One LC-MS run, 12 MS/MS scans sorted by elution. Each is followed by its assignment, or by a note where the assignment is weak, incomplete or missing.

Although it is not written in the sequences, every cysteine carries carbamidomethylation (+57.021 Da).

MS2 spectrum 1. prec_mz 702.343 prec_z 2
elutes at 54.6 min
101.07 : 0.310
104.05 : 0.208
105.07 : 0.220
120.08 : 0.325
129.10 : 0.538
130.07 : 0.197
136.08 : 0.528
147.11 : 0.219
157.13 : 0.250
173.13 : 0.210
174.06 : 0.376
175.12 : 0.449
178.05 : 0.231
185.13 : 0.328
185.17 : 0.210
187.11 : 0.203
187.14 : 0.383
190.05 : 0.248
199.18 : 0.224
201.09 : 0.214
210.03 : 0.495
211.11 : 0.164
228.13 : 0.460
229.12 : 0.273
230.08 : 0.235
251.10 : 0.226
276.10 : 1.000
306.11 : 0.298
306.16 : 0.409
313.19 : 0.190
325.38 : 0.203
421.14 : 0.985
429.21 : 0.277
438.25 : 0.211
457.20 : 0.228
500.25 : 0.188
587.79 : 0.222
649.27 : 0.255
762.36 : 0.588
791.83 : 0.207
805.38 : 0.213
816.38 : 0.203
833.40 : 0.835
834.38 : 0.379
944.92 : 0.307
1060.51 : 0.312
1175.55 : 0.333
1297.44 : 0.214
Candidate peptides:
1. INDNLALNNDMR picked at isotope +1 (prob. 99%)
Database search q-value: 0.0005
Protein: RAF-like serine/threonine-protein kinase PRAF (PRAF, A0A2R6XIK6)
Peak annotations: 104.05 immonium M, 175.12 y1, 211.11 b2-NH3, 228.13 b2, 306.16 y2, 429.21 a4, 457.20 b4, 649.27 y5, 762.36 y6, 816.38 y7-NH3, 833.40 y7, 1060.51 y9, 1175.55 y10

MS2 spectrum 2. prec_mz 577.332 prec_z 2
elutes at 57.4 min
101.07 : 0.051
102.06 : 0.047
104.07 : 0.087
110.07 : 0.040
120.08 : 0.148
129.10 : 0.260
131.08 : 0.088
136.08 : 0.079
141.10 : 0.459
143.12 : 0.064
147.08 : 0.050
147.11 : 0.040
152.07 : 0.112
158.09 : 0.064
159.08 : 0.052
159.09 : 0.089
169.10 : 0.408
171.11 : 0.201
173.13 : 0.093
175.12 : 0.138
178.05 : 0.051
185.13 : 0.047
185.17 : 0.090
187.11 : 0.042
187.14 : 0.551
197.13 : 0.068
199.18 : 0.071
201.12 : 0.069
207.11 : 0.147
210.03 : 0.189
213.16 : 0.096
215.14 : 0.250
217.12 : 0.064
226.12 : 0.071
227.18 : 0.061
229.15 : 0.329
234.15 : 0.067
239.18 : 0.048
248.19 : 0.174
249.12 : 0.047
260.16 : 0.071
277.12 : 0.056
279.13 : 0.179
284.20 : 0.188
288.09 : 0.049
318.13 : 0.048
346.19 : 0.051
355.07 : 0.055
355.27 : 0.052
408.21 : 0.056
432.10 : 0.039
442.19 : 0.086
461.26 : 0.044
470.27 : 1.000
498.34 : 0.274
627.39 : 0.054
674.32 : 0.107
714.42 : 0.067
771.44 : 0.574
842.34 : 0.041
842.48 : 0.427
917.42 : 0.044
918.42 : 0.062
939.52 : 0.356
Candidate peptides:
1. TLPAGSEPLLR (prob. 99%)
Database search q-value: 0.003
Protein: PCI domain-containing protein (AXG93_4170s1120, A0A176VMY3)
Peak annotations: 102.06 immonium E, 141.10 internal-PA-CO, 158.09 y1-NH3, 169.10 internal-PA, 175.12 y1, 187.14 a2, 197.13 b2-H2O, 199.18 internal-LL-CO, 215.14 b2, 226.12 internal-PAG, 227.18 internal-LL, 284.20 a3, 442.19 internal-PAGSE, 461.26 y9-H2O 2+, 470.27 y9 2+, 498.34 y4, 627.39 y5, 714.42 y6, 771.44 y7, 842.48 y8, 939.52 y9

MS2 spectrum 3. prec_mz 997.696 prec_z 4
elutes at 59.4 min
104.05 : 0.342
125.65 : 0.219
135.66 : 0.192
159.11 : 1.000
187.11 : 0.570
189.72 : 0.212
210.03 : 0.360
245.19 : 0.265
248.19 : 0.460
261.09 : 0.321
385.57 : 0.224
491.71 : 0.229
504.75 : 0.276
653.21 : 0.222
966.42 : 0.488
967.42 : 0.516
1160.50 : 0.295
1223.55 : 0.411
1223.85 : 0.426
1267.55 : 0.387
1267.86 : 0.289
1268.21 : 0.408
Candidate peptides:
1. SVMGGTVQPHSAMAQSVDEAAPDHSSTPSDDGKDFPSSR picked at isotope +2 (prob. 55%)
2. something else (prob. 45%)
Peak annotations: 104.05 immonium M, 159.11 a2, 187.11 b2, 504.75 y9 2+, 966.42 y18 2+, 1223.55 y36 3+

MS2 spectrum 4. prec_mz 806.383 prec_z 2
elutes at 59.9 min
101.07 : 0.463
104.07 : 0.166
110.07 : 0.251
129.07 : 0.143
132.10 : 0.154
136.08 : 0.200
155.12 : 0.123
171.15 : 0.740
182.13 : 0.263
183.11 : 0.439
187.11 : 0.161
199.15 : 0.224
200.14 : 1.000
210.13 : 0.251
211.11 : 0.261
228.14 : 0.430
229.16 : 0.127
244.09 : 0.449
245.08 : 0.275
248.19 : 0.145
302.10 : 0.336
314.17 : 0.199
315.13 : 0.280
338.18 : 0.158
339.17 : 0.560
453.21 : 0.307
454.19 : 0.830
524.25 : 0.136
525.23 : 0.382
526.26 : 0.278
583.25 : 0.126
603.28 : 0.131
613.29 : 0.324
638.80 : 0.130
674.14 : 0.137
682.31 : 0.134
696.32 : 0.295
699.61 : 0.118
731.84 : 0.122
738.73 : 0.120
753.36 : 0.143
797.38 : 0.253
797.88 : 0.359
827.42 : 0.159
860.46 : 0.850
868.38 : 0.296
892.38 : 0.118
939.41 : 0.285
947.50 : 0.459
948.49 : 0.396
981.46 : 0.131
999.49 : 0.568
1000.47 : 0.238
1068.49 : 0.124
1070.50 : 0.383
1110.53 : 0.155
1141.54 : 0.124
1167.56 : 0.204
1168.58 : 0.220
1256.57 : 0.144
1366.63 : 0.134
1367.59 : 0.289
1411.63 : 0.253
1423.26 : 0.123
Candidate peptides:
1. QVQDAAGDTLSHADAL (prob. 99%)
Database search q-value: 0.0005
Protein: Uncharacterized protein (AXG93_399s1250, A0A176WL04)
Peak annotations: 101.07 a1, 110.07 immonium H, 129.07 internal-AG, 132.10 y1, 200.14 a2, 210.13 b2-H2O, 211.11 b2-NH3, 228.14 b2, 244.09 internal-QD, 338.18 b3-H2O, 339.17 b3-NH3, 453.21 b4-H2O, 454.19 b4-NH3, 524.25 b5-H2O, 525.23 b5-NH3, 526.26 y5, 603.28 b12-H2O 2+, 613.29 b6, 638.80 b13-H2O 2+, 696.32 b14-H2O 2+, 731.84 b15-H2O 2+, 797.38 prec-H2O 2+, 797.88 prec-NH3 2+, 827.42 y8, 868.38 b9-H2O, 981.46 b10-H2O, 999.49 b10, 1068.49 b11-H2O, 1070.50 y11, 1141.54 y12, 1256.57 y13, 1366.63 y14-H2O, 1367.59 y14-NH3

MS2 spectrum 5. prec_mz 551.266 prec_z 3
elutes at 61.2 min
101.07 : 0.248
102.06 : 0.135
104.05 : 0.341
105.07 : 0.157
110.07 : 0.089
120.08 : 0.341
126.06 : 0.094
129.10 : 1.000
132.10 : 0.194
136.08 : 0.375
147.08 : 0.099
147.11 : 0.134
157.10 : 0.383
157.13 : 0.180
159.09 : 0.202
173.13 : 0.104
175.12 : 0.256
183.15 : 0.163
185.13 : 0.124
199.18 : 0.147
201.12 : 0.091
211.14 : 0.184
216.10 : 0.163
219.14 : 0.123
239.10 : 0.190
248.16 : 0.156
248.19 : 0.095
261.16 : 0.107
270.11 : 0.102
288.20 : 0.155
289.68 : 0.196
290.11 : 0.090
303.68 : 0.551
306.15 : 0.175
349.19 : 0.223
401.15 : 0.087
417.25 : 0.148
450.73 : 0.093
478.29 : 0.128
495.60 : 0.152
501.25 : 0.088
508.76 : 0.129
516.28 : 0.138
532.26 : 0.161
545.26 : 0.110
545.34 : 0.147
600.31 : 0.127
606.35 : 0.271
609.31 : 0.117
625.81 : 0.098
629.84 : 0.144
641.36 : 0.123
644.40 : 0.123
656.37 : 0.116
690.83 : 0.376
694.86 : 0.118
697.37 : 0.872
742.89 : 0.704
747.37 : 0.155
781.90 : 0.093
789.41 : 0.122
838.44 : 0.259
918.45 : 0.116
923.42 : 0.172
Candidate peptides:
1. QSSMWIEEKDLER picked at isotope +1 (prob. 80%)
2. something else (prob. 20%)
Peak annotations: 101.07 a1, 102.06 immonium E, 104.05 immonium M, 159.09 immonium W, 175.12 y1, 216.10 b2, 417.25 y3, 450.73 y7-H2O 2+, 516.28 y8 2+, 545.26 prec-NH3 3+, 600.31 y9-H2O 2+, 609.31 y9 2+, 789.41 y6, 918.45 y7

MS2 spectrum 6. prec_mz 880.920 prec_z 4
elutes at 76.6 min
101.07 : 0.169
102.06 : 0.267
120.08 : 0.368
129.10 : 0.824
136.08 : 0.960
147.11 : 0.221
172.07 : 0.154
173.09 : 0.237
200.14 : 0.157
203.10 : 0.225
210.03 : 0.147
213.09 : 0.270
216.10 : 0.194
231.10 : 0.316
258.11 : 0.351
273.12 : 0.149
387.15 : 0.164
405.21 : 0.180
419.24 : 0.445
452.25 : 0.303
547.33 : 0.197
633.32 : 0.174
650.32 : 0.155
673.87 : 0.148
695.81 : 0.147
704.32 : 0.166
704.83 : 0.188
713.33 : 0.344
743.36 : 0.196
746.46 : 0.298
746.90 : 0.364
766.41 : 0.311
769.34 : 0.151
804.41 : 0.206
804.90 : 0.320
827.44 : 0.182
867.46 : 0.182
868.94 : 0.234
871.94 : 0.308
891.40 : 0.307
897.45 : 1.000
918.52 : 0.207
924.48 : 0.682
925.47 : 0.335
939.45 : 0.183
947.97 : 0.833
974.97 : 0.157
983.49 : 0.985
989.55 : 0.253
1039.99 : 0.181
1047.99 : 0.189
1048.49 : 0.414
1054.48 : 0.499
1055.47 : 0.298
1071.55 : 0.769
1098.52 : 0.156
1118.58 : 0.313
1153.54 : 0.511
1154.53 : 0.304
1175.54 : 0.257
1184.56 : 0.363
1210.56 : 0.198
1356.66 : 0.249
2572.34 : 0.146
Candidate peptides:
1. KFELDEEYVGNTEATGEDFNIEAGDAKKPFR picked at isotope +1 (prob. 98%)
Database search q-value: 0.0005
Peak annotations: 102.06 immonium E, 120.08 immonium F, 136.08 immonium Y, 172.07 internal-GN, 173.09 internal-AT, 200.14 internal-AK, 203.10 internal-TE-CO, 213.09 internal-TE-H2O, 216.10 internal-NT, 231.10 internal-TE, 258.11 internal-EAG, 273.12 internal-GNT, 405.21 b3, 419.24 y3, 547.33 y4, 633.32 b5, 704.32 b12-H2O 2+, 704.83 b12-NH3 2+, 713.33 b12 2+, 746.46 y6, 746.90 y13 2+, 769.34 b13-NH3 2+, 804.41 y14 2+, 868.94 y15 2+, 891.40 b7, 897.45 y16 2+, 918.52 y8, 939.45 y17-NH3 2+, 947.97 y17 2+, 974.97 y18-NH3 2+, 983.49 y18 2+, 989.55 y9, 1047.99 y19 2+, 1048.49 y19 2+ isotope, 1054.48 b8, 1098.52 y20 2+, 1118.58 y10, 1153.54 b9, 1175.54 y22-NH3 2+, 1210.56 b10

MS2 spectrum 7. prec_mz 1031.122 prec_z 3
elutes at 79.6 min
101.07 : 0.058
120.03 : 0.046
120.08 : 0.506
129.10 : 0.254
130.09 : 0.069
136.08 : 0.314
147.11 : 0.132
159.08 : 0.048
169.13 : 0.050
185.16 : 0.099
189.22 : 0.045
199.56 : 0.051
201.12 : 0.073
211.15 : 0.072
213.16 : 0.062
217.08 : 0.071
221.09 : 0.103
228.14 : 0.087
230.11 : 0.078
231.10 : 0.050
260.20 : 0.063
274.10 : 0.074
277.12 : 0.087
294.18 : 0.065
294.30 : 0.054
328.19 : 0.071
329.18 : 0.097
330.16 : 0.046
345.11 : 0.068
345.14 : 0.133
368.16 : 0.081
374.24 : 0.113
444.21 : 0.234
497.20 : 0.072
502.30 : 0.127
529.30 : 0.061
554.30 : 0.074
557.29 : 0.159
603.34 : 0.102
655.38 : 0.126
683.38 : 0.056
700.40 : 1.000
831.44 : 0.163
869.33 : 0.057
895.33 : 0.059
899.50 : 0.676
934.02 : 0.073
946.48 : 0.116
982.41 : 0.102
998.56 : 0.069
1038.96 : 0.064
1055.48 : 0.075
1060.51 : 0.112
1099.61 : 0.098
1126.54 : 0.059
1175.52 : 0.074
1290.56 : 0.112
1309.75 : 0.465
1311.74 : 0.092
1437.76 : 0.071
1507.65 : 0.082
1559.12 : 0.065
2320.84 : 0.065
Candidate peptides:
1. YGFEEENIKLMTDTEDDNDMPTGANIK picked at isotope +1 (prob. 95%)
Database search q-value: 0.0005
Protein: Peptidase C14 caspase domain-containing protein (AXG93_237s1000, A0A176VKF0)
Peak annotations: 120.08 immonium F, 129.10 y1-H2O, 130.09 y1-NH3, 136.08 immonium Y, 147.11 y1, 159.08 internal-TG, 217.08 internal-TD, 221.09 b2, 228.14 internal-NI, 230.11 internal-TGA, 231.10 internal-TE, 260.20 y2, 277.12 internal-FE, 345.11 internal-DDN, 368.16 b3, 374.24 y3, 497.20 b4, 502.30 y5, 554.30 internal-PTGANI, 603.34 y6, 683.38 y7-NH3, 700.40 y7, 831.44 y8, 869.33 b7, 946.48 y9, 982.41 b8, 1060.51 y10, 1175.52 y11, 1290.56 y12

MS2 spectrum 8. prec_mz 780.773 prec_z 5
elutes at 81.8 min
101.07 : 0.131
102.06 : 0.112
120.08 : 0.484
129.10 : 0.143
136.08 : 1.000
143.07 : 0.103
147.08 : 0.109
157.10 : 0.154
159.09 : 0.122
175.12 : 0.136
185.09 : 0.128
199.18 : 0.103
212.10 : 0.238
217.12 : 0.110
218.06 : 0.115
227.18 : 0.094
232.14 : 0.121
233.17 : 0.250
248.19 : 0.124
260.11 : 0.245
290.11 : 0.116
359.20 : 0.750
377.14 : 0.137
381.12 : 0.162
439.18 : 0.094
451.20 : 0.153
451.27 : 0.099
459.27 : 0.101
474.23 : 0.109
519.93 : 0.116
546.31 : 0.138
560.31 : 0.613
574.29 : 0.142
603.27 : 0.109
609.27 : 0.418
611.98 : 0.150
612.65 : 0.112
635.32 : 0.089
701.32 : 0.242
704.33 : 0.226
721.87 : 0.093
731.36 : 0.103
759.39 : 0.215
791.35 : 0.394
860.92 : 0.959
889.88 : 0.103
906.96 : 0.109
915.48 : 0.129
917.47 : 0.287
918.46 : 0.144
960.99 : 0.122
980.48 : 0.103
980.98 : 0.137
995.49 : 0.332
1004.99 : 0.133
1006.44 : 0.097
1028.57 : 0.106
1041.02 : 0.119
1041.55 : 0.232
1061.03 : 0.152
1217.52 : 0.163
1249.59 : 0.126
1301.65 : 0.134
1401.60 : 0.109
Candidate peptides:
1. RPTNNPRPSVPPEDYLSSLFNDPSPNSQSTEDPSR picked at isotope +2 (prob. 60%)
2. RPTNNPRPSVPPEDYLSSLFN[Deamidated]DPSPNSQSTEDPSR picked at isotope +1 (prob. 25%)
Deamidation and a 13C precursor both add about 1 Da.
Protein: J domain-containing protein (AXG93_2189s1230, A0A176WQV3)
Peak annotations (first sequence): 101.07 immonium Q, 102.06 immonium E, 120.08 immonium F, 136.08 immonium Y, 157.10 internal-PS-CO, 175.12 y1, 185.09 internal-PS, 212.10 internal-NP, 359.20 y3, 377.14 internal-FND, 439.18 internal-PPED, 451.20 y8-H2O 2+, 474.23 y4, 519.93 b14 3+, 560.31 b10 2+, 574.29 b15 3+, 603.27 y5, 609.27 y11 2+, 611.98 b16 3+, 701.32 y13 2+, 704.33 y6, 721.87 b13 2+, 791.35 y7, 860.92 b15 2+, 917.47 b16 2+, 960.99 b17 2+, 995.49 b18-H2O 2+, 1006.44 y9, 1061.03 b19 2+, 1217.52 y11

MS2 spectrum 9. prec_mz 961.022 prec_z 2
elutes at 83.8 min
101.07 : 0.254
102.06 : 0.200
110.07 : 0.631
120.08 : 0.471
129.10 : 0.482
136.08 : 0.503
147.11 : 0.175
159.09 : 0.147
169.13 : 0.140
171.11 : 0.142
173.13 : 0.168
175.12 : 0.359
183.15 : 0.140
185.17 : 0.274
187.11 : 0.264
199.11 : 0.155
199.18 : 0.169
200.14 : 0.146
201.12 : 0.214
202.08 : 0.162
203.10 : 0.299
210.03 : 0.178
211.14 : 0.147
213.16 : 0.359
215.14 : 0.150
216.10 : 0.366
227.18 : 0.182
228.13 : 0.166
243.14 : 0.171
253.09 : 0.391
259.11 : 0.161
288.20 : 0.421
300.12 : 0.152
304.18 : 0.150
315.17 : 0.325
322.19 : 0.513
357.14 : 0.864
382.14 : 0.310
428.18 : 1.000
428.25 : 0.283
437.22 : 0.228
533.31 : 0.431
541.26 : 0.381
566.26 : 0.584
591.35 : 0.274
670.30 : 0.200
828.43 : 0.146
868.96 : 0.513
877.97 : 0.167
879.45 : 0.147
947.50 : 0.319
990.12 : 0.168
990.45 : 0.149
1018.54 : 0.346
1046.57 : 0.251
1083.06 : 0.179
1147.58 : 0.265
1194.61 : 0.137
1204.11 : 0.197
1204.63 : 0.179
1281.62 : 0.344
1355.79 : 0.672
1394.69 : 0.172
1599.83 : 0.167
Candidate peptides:
1. ALHDEPIVVSVLDGSTIR (prob. 99%)
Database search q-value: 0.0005
Protein: EF-hand domain-containing protein (AXG93_2953s1030, A0A176WMY0)
Peak annotations: 102.06 immonium E, 110.07 immonium H, 175.12 y1, 288.20 y2, 304.18 b3-H2O, 322.19 b3, 382.14 internal-HDE, 437.22 b4, 533.31 y5, 566.26 b5, 868.96 y16 2+, 947.50 y9, 1355.79 y13

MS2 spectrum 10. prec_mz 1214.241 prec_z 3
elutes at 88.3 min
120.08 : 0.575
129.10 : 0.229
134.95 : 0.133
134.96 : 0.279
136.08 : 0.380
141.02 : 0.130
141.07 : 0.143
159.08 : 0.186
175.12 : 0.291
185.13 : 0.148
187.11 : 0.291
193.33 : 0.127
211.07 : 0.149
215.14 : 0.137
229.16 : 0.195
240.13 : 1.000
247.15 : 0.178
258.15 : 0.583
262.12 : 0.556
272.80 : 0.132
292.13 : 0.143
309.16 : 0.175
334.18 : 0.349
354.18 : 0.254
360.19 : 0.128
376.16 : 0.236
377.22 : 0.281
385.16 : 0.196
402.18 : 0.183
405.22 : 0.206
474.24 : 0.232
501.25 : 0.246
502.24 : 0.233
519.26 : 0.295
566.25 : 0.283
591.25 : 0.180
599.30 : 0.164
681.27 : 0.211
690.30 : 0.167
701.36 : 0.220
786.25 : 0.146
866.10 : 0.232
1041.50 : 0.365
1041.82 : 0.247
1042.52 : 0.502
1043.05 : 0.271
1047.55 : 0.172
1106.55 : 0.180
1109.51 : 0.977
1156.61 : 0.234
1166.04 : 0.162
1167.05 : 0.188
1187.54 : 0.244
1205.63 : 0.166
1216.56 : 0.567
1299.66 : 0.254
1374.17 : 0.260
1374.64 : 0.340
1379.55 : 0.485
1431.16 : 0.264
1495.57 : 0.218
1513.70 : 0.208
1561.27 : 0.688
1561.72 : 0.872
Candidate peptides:
1. ASVFNPYDTN[Deamidated]VTLPLSGQLKDPEVEEDDMMER (prob. 90%)
Protein: Uncharacterized protein (AXG93_3256s1350, A0A176VIW0)
Peak annotations: 120.08 immonium F, 136.08 immonium Y, 141.07 b2-H2O, 159.08 b2, 175.12 y1, 187.11 internal-SV, 215.14 internal-TL, 240.13 b3-H2O, 247.15 internal-VF, 258.15 b3, 262.12 internal-FN, 376.16 internal-PYD, 377.22 a4, 405.22 b4, 501.25 b5-H2O, 502.24 b5-NH3, 519.26 b5, 566.25 y4, 599.30 b6-NH3, 681.27 y5, 1109.51 y19 2+, 1166.04 y20 2+, 1216.56 y21 2+, 1374.17 y24 2+, 1379.55 y11, 1561.72 y27 2+

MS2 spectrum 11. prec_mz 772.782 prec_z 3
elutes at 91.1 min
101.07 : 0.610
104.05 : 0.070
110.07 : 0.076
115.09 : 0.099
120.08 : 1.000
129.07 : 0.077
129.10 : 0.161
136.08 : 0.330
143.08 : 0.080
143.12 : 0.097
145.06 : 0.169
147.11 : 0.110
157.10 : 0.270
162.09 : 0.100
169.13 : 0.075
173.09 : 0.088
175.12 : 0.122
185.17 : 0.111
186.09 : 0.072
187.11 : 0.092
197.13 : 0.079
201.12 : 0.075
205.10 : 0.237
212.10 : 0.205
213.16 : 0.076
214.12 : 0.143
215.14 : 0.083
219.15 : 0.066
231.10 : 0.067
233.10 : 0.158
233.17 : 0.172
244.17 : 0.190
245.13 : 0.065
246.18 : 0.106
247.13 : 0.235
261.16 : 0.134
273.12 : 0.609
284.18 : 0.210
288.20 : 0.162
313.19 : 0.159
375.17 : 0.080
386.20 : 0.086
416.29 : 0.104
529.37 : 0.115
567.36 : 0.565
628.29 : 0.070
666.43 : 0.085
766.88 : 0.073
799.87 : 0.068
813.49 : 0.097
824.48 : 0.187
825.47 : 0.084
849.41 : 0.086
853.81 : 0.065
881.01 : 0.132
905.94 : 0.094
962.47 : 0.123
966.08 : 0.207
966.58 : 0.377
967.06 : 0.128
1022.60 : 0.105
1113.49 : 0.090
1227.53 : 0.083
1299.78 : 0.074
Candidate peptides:
1. SGQIGILPNHASVLTALDIGIVK (prob. 90%)
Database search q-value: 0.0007
Protein: ATP synthase epsilon chain, chloroplastic (atpE, P06285)
Peak annotations: 101.07 immonium Q, 110.07 immonium H, 129.10 y1-H2O, 145.06 b2, 147.11 y1, 245.13 a3, 246.18 y2, 273.12 b3, 386.20 b4, 416.29 y4, 529.37 y5, 824.48 y16 2+, 881.01 y17 2+, 966.08 y19 2+, 966.58 y19 2+ isotope, 1022.60 y20 2+, 1299.78 y13

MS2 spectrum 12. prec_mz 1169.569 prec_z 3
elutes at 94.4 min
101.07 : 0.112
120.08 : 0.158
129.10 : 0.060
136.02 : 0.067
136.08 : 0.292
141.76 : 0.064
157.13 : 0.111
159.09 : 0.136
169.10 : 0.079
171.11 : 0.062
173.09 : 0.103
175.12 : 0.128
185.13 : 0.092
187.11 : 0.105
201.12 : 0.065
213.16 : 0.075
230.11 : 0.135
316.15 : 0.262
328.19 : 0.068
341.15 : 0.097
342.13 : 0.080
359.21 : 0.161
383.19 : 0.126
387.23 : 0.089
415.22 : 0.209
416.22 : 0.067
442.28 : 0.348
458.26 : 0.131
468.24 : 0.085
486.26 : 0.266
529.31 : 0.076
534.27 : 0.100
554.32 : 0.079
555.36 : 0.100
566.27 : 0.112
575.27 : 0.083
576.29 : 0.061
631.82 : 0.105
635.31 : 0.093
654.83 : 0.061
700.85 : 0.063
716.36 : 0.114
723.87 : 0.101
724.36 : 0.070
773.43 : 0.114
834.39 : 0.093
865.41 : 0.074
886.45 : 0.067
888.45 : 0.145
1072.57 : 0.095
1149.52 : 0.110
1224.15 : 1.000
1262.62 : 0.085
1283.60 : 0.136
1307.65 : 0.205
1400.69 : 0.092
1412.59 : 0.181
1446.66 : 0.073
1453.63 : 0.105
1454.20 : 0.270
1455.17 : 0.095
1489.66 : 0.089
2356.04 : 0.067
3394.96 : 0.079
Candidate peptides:
1. LSDVLAPAGDPENAISKSDLVPDEFFQDMEVR picked at isotope +2 (prob. 60%)
2. something else (prob. 40%)
Peak annotations: 101.07 immonium Q, 120.08 immonium F, 175.12 y1, 201.12 b2, 316.15 b3, 387.23 a4, 415.22 b4, 534.27 y4, 1283.60 y22 2+

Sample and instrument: Sample from Marchantia polymorpha. Streptavidin or Myc-Trap pulldown, on-bead trypsin digestion, stage-tip desalting; nanoLC C18 (EASY-nLC) coupled to Q Exactive (Plus), DDA Top10/Top15 HCD. The proteins were cleaved with trypsin. Instrument: Q Exactive (fragmentation by HCD).